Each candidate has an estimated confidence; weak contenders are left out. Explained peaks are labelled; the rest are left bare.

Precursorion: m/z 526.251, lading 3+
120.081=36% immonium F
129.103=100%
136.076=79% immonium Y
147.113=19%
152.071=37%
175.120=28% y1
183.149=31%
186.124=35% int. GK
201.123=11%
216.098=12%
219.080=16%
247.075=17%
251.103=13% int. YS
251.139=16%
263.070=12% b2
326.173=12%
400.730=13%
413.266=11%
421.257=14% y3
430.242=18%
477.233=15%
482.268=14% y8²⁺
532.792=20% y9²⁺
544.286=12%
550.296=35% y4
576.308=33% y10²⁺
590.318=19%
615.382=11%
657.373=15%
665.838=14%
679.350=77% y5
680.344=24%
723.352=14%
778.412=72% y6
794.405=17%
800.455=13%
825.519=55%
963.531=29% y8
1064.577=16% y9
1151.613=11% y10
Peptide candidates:
#1 M[+15.9949]DYSTGKVEEVFR - 99%
Mods: oxidation on M1; Share of listed intensity explained: 50%; Bond coverage: 9 of 12; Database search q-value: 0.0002; Protein match: GGGtGRT protein (ANACAC_01373, B0MCT1); Position in protein: 177-189; Protein's organism: Anaerostipes caccae; Order not shown by the fragments: M1-D2, G6-K7, V11-F12

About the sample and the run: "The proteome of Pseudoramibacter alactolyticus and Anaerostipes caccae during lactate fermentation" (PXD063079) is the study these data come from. Organisms in this study: Anaerostipes caccae and Pseudoramibacter alactolyticus. Sample conditions: material: cells; time: mid-exponential phase. Cleaved with trypsin. Instrument: Q Exactive (fragmentation by HCD).